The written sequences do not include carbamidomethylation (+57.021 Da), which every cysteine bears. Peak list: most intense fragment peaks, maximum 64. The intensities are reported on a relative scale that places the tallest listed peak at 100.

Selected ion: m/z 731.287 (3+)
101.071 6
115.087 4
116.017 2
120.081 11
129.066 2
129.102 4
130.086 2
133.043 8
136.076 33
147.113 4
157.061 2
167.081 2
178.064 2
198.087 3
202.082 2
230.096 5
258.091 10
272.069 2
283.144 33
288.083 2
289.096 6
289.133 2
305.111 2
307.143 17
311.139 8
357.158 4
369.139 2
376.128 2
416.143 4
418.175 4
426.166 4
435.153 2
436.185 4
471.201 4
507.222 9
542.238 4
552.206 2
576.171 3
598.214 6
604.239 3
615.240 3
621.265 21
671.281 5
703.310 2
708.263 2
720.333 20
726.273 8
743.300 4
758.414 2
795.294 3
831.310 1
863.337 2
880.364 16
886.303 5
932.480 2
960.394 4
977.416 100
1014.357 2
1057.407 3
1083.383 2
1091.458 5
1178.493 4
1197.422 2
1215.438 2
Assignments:
147.11	y1 +K
307.14	y2 +C
436.19	y3 +E
507.22	y4 +A
621.27	y5 +N
720.33	y6 +V
880.36	y7 +C
977.42	y8 +P
1091.46	y9 +N
1178.49	y10 +S
311.14	b2 +YF
426.17	b3 +D
598.21	b5 +GD
726.27	b6 +Q
886.30	b7 +C
1014.36	b8 +Q
1215.44	b10 +SN
129.10	y1-H2O
130.09	y1-NH3
289.13	y2-H2O
418.18	y3-H2O
604.24	y5-NH3
703.31	y6-NH3
863.34	y7-NH3
960.39	y8-NH3
708.26	b6-H2O
1083.38	b9-H2O
1197.42	b10-H2O
283.14	a2
202.08	int(SN)
230.10	int(PC-CO)
258.09	int(PC)
288.08	int(DGD)
289.10	int(QC)
357.16	int(PCV)
376.13	int(CQS)
416.14	int(DGDQ)
435.15	int(FDGD)
471.20	int(NPCV)
542.24	int(PCVNA)
671.28	int(PCVNAE)
101.07	immonium Q
120.08	immonium F
133.04	immonium C(cam)
136.08	immonium Y
Possible peptides:
- YFDGDQCQSNPCVNAECK - very high
Chemical formula: C88H130N26O34S3
Calculated monoisotopic mass: 2190.8405 Da
Explained intensity: 90%
Bond coverage: 15 of 17
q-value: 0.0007
Order taken from the database: Y1-F2, G4-D5

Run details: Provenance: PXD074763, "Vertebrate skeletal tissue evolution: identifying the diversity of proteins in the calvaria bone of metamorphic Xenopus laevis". Sample source (organism): Xenopus laevis. Protein digestion was performed with trypsin. Tandem mass spectra were obtained on Q Exactive HF-X. Note that fragments of known charge are reported as if singly charged.